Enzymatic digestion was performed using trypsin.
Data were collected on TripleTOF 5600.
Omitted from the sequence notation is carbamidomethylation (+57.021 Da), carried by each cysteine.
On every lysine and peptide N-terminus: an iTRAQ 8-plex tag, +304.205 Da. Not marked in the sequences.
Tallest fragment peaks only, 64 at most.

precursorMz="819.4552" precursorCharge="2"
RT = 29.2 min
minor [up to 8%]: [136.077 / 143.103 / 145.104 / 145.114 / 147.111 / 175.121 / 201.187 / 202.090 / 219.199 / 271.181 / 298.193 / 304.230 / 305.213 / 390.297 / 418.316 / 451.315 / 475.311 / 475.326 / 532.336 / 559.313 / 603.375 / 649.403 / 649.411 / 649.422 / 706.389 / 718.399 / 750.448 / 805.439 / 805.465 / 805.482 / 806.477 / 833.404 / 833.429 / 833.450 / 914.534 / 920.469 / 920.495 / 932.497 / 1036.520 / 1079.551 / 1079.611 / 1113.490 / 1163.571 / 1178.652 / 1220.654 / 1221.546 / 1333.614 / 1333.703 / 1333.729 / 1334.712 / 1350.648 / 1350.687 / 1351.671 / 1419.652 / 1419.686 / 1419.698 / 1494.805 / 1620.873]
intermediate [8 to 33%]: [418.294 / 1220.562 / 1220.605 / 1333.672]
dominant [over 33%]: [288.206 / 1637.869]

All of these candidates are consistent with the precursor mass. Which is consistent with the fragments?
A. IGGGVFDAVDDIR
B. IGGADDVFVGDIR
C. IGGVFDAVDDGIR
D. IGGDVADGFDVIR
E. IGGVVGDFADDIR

B, peptide IGGADDVFVGDIR. The matched b and y ions number 8 for A, 18 for B, 9 for C, 10 for D and 8 for E.

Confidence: near certain
Assigned peaks: 1637.87 [p] | 288.21 [y2] | 418.29 [b1] | 1220.61 [y12] | 1350.69 [b11] | 175.12 [y1] | 805.44 [a6] | 305.21 [cleaved tag] | 932.50 [b7] | 920.50 [y8] | 833.43 [b6] | 1079.55 [b8] | 718.40 [b5] | 805.47 [y7] | 1163.57 [y11] | 1178.65 [b9] | 271.18 [y2-NH3] | 603.38 [b4] | 706.39 [y6] | 475.31 [b2] | 532.34 [b3] | 559.31 [y5] | 390.30 [a1]